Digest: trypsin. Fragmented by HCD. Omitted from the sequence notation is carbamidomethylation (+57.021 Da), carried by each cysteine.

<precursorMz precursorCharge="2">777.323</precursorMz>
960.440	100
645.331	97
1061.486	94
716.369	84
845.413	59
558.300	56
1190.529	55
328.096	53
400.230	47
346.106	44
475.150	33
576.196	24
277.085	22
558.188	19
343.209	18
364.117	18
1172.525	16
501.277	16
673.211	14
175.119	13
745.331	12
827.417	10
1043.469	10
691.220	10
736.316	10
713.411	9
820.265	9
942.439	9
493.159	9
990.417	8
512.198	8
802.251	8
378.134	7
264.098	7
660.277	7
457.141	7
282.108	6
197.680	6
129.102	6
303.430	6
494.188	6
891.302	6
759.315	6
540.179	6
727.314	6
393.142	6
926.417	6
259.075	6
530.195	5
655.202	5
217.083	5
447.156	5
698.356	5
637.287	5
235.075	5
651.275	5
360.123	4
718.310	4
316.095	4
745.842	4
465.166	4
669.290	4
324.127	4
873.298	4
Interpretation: ESM[+15.9949]ETDEASGTGPAR
Confidence in the match: 0.99
Runners-up: none found
PTMs: oxidation on M3 | Elemental formula: C59H96N18O29S | Cleavages seen: 12 of 14 | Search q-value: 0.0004 | Protein: RNA-binding protein 8A (DBR1, A0A2B4T265) | Residues: 547-561 | Protein's organism: Stylophora pistillata | Order not shown by the fragments: E1-S2, P13-A14
What each peak is:
y1	175.119
y3	343.209
y4	400.230
y5	501.277
y6	558.300
y7	645.331
y8	716.369
y9	845.413
y10	960.440
y11	1061.486
y12	1190.529
y13++	669.290
b2	217.083
b3	364.117
b4	493.159
y8-H2O	698.356
y11-H2O	1043.469
y12-H2O	1172.525
y13-CH4SO++	637.287
y13-H2O++	660.277
b3-H2O	346.106
b4-H2O	475.150
b5-H2O	576.196
b6-H2O	691.220
b7-H2O	820.265
b8-H2O	891.302
a4	465.166
SM[+15.9949] internal	235.075
M[+15.9949]E-H2O internal	259.075
M[+15.9949]E internal	277.085
M[+15.9949]ET-H2O internal	360.123
M[+15.9949]ET internal	378.134